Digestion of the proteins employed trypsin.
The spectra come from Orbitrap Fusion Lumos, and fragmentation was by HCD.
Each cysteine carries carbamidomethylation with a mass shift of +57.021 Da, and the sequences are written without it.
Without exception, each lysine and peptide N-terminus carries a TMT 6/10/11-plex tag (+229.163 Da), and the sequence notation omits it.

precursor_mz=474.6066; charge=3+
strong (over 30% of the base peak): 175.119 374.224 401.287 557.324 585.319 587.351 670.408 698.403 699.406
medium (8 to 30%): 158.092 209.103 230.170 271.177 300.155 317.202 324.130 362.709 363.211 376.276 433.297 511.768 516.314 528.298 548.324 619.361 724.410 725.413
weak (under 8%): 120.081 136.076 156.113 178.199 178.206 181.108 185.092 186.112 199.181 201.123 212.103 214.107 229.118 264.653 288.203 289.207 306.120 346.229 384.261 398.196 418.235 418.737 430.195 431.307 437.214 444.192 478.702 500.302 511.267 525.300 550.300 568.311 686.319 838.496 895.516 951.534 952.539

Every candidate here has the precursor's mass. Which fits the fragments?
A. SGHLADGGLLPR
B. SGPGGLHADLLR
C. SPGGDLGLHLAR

Final answer: B, SGPGGLHADLLR. Matched b and y ions per candidate: 3 for A, 15 for B and 4 for C.

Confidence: 99%
Interpreted peaks: 175.119 (y1), 288.203 (y2), 401.287 (y3), 516.314 (y4), 587.351 (y5), 724.410 (y6), 362.709 (y6 2+), 951.534 (y9), 317.202 (b1), 374.224 (b2), 528.298 (b4), 585.319 (b5), 698.403 (b6), 418.235 (b7 2+), 511.267 (b9 2+), 158.092 (y1-NH3), 271.177 (y2-NH3), 384.261 (y3-NH3), 289.207 (a1), 346.229 (a2), 500.302 (a4), 557.324 (a5), 670.408 (a6), 181.108 (internal HA-CO), 201.123 (internal DL-CO), 209.103 (internal HA), 212.103 (internal GPG), 229.118 (internal DL), 300.155 (internal ADL), 324.130 (internal HAD), 437.214 (internal LHAD), 230.170 (whole tag), 418.737 (b7 2+ isotope)